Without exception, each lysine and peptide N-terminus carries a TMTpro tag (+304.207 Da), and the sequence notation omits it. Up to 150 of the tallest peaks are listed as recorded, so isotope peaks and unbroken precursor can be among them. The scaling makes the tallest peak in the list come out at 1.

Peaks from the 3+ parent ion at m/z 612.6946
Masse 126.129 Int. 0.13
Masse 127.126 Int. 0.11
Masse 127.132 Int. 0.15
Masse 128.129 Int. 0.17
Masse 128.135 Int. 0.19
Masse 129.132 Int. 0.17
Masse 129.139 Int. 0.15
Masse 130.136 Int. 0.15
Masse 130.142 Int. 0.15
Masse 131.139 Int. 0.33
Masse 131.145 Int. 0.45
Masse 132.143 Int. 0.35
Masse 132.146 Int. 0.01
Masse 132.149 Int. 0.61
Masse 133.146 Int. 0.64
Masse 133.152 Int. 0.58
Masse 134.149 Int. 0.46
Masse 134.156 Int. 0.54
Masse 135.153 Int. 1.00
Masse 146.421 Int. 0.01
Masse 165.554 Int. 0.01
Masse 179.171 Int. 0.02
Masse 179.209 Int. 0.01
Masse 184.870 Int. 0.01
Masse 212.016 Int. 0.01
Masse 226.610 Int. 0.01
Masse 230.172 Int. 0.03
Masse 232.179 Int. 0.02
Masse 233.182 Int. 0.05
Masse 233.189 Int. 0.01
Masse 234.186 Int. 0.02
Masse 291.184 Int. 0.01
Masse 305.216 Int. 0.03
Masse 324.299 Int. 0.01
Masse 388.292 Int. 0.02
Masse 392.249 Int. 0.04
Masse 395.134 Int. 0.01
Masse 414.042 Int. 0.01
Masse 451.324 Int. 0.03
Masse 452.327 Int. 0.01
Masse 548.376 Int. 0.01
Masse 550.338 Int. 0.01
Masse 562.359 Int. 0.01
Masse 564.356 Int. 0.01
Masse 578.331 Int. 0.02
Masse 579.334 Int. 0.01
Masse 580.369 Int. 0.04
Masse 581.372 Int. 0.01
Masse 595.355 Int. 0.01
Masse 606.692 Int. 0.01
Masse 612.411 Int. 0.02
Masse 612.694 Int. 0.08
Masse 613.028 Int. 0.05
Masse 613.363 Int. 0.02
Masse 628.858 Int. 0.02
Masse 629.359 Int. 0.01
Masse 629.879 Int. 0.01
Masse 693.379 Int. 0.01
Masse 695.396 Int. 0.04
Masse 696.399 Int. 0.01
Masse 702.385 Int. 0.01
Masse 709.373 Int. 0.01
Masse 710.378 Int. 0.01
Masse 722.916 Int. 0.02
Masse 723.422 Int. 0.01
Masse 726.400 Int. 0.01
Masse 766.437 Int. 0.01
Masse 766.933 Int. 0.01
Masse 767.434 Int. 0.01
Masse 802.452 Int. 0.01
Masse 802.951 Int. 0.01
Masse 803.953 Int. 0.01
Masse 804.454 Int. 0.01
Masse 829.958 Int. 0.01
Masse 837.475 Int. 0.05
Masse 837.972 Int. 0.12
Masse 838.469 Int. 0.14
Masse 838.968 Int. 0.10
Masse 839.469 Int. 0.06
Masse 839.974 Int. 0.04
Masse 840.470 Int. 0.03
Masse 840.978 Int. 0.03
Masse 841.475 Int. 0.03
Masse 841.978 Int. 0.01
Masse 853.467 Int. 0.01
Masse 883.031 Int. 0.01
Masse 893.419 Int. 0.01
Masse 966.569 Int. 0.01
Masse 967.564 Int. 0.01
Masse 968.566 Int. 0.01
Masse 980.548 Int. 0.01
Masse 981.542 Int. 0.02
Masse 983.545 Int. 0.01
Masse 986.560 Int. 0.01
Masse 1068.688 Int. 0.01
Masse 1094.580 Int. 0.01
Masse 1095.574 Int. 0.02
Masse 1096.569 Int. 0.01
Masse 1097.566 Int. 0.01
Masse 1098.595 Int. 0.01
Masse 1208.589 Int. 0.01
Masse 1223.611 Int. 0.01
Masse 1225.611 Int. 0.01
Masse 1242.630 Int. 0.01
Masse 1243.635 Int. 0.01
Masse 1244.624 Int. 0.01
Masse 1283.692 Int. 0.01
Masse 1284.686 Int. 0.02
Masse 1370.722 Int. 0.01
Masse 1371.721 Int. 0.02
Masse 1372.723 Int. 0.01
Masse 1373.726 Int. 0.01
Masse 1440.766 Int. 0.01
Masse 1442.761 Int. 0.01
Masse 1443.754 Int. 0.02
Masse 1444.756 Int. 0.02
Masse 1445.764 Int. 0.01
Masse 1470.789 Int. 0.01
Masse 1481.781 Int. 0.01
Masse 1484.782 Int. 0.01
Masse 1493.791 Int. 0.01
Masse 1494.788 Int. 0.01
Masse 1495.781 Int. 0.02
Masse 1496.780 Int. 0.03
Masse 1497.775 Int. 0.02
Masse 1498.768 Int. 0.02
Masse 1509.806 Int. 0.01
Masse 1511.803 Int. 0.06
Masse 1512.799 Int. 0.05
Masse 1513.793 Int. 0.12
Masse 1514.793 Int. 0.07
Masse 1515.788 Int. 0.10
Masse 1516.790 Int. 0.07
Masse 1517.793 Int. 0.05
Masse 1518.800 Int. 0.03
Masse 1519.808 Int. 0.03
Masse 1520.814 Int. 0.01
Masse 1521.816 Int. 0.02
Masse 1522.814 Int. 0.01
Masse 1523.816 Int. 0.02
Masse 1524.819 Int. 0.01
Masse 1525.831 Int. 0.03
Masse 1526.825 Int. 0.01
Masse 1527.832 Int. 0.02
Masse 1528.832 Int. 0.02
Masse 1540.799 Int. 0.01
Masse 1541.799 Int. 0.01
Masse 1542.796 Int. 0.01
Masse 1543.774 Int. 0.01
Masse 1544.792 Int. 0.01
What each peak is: 451.324 (y1 +K), 580.369 (y2 +E), 695.396 (y3 +D), 564.356 (y4(2+) +K), 629.879 (y5(2+) +M), 722.916 (y6(2+) +W), 392.249 (b1 +S), 578.331 (b2 +W), 709.373 (b3 +M), 628.858 (b5(2+) +KD), 693.379 (b6(2+) +E), 562.359 (y2-H2O), 550.338 (a2), 606.692 (precursor-H2O(3+)), 612.694 (precursor(3+)), 305.216 (cleaved tag), 126.129 (reporter), 127.126 (reporter), 127.132 (reporter), 128.129 (reporter), 128.135 (reporter), 129.132 (reporter), 129.139 (reporter), 130.136 (reporter), 130.142 (reporter), 131.139 (reporter), 131.145 (reporter), 132.143 (reporter), 132.146 (reporter), 132.149 (reporter), 133.146 (reporter), 133.152 (reporter), 134.149 (reporter), 134.156 (reporter), 135.153 (reporter), 452.327 (y1 isotope), 579.334 (b2 isotope), 581.372 (y2 isotope), 613.028 (precursor(3+) isotope), 613.363 (precursor(3+) 2nd isotope), 629.359 (b5(2+) isotope), 696.399 (y3 isotope), 710.378 (b3 isotope), 723.422 (y6(2+) isotope)
ID: SWMKDEK - 99%
Formula: C64[13C]21H137N13[15N]6O22S
Backbone bonds with an ion: 6 of 6
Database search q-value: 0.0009
Protein's organism: Mus musculus

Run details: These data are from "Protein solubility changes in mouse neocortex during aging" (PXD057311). Source organism: Mus musculus. The study examines how protein solubility changes in mouse neocortex during aging, profiling the insoluble proteome (insolubilome) as a readout of proteostasis. Neocortex tissue fractions from mice of different ages were labelled with 18-plex TMT, pooled and fractionated, so every run contains all conditions. The protease here was trypsin. Acquisition details: instrument Orbitrap Exploris 480, fragmentation HCD.